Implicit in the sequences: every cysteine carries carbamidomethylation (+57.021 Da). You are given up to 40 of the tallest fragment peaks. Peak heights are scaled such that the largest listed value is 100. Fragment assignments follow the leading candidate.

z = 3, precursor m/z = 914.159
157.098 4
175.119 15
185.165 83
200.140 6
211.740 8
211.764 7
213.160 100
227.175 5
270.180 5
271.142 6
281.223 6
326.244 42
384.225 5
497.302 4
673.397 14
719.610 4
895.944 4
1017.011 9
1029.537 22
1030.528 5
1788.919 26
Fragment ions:
213.160	b2
185.165	a2
326.244	b3
1788.919	y16
1029.537	y10
175.119	y1
673.397	y6
271.142	internal VGN
384.225	internal LVGN
270.180	internal LVG
227.175	internal IL
157.098	internal VG
Call: VILVGNLGADPETRYLPSGDAVTNIR - 0.60

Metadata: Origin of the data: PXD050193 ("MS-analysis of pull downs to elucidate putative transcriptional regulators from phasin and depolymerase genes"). Derived from Cupriavidus necator H16. Biotinylated promoter DNA on streptavidin magnetic beads pulled down proteins from French-press lysates. Eluates were separated by SDS-PAGE, then in-gel reduced, alkylated and trypsin-digested, and desalted on C18 StageTips. Analysis used a 50 cm C18 nanoLC column on a Q Exactive HF, DDA top10 HCD. Sample details: strain: Re2058/pCB113 (derived from H16); material: promoter pull-down eluate from crude protein extract; medium: mineral salts medium with canola oil and urea; treatment: promoter DNA pull-down. Protease used: trypsin. The data come from Q Exactive HF. Fragment peaks have been charge-reduced to 1+ wherever their charge could be determined.